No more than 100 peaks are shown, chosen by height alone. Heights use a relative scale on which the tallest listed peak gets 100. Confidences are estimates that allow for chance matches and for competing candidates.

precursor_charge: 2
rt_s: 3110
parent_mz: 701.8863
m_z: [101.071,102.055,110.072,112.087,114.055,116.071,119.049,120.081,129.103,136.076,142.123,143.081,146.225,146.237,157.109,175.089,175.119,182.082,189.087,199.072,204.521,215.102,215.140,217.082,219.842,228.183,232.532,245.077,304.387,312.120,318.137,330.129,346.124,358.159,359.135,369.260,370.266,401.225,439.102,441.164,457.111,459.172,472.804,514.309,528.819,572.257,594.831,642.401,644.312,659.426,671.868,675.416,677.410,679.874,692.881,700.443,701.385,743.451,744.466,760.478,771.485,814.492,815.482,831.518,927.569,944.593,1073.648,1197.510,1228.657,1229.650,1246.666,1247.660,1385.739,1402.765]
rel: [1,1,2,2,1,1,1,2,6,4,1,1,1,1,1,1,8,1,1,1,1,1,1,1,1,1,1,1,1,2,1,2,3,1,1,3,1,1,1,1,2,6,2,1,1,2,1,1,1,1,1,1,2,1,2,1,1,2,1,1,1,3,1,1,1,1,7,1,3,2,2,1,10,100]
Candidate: [Acetyl]-ATDELATKLSRR
Confidence: strong, 90%
Theoretical neutral mass: 1401.7576 Da | Error: +0.3 ppm | Explained intensity: 74% | Bond coverage: 8 of 11 | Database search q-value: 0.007 | Source protein: EF-hand domain-containing protein D2 (EFHD2, Q96C19) | Residues: 2-13 | Protein's organism: Homo sapiens | Neutral mass: 1401.758 Da | Order not fixed by the main ion series: K8-R11
Annotated peaks: 1402.77 p, 175.12 y1, 1073.65 y9, 459.17 b4, 346.12 internal TDE, 814.49 y7-NH3, 1228.66 b11, 743.45 y6-NH3, 330.13 b3, 312.12 b3-H2O, 572.26 b5, 692.88 p-H2O^2+, 472.80 y8^2+, 112.09 Imm-R-NH3, 760.48 y6, 514.31 y4-NH3, 157.11 y1-H2O, 831.52 y7, 944.59 y8, 927.57 y8-NH3, 642.40 y5-NH3, 528.82 y9-NH3^2+, 594.83 y10^2+, 441.16 b4-H2O, 401.23 y3-NH3, 659.43 y5, 358.16 internal DEL, 215.10 b2, 114.06 b1, 102.06 Imm-E

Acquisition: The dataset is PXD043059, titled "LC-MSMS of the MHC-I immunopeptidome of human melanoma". The sample derives from Homo sapiens. Conditions of this sample: extract: MHC class I immunoprecipitated peptides. Take into account that no protease digestion was applied to these peptides. Spectrometer: orbitrap.